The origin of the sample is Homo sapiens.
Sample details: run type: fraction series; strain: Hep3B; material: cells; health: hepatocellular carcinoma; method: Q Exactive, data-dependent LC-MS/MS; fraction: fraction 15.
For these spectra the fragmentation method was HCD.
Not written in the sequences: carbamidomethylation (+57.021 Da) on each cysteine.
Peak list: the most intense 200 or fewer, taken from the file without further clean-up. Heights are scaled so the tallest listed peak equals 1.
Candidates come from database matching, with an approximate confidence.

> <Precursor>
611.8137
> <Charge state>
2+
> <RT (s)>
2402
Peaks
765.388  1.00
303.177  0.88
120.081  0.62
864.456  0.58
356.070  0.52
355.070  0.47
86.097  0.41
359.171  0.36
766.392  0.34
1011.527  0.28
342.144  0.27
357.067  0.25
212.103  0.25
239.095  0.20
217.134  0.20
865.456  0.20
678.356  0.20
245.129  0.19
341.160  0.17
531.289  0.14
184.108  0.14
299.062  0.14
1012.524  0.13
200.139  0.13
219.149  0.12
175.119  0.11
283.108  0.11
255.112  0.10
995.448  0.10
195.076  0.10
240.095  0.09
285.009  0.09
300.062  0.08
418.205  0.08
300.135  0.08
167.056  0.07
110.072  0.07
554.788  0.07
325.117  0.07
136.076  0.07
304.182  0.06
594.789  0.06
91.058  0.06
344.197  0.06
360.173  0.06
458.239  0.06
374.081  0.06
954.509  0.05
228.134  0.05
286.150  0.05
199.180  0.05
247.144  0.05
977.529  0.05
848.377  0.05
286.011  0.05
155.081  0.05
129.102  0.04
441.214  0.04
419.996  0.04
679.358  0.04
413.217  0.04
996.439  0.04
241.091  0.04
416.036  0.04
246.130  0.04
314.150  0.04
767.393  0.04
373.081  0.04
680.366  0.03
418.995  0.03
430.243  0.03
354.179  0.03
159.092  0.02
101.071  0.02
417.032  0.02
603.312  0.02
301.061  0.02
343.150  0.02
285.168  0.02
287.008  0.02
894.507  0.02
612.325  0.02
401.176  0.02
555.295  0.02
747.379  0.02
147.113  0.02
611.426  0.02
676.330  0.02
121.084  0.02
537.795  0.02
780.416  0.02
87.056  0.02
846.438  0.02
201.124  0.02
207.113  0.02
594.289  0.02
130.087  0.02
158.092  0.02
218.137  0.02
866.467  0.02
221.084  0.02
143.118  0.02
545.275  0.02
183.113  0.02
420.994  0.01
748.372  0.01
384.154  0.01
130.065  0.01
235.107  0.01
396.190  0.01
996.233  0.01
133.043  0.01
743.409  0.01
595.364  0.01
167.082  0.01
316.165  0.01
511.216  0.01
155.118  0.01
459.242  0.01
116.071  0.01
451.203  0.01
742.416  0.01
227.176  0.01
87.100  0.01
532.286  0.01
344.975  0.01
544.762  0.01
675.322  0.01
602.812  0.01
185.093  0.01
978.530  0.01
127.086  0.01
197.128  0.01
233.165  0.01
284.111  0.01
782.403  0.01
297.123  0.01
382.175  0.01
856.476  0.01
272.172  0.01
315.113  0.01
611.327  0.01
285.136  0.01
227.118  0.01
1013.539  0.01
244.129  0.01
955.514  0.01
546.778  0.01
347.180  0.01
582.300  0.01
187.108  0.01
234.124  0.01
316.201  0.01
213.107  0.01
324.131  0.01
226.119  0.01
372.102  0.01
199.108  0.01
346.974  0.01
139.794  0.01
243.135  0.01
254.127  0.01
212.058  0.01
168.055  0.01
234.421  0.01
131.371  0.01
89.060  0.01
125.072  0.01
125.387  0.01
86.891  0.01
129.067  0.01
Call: NPFVSFLDQR - moderate; alternatively NPFVSFIDQR - very weak
Mass alone cannot separate the I and L versions.
Precursor neutral mass: 1221.613 Da
Identified fragments (first sequence): 175.119 y1, 303.177 y2, 418.205 y3, 531.289 y4, 678.356 y5, 765.388 y6, 864.456 y7, 1011.527 y8, 554.788 y9++, 212.103 b2, 359.171 b3, 458.239 b4, 545.275 b5, 158.092 y1-NH3, 285.168 y2-H2O, 286.150 y2-NH3, 401.176 y3-NH3, 747.379 y6-H2O, 195.076 b2-NH3, 341.160 b3-H2O, 342.144 b3-NH3, 441.214 b4-NH3, 87.056 a1, 184.108 a2, 430.243 a4, 602.812 prec-H2O++, 187.108 int(VS), 207.113 int(SF-CO), 217.134 int(PF-CO), 219.149 int(FV-CO), 235.107 int(SF), 245.129 int(PF), 247.144 int(FV), 344.197 int(PFV), 86.097 imm. L/I, 101.071 imm. Q, 120.081 imm. F, 87.100 imm. L/I iso1, 121.084 imm. F iso1, 213.107 b2 iso1, 218.137 int(PF-CO) iso1, 246.130 int(PF) iso1, 304.182 y2 iso1, 343.150 b3-NH3 iso1, 360.173 b3 iso1, 459.242 b4 iso1, 555.295 y9++ iso1, 679.358 y5 iso1, 680.366 y5 iso2, 766.392 y6 iso1, 767.393 y6 iso2, 865.456 y7 iso1, 866.467 y7 iso2, 1012.524 y8 iso1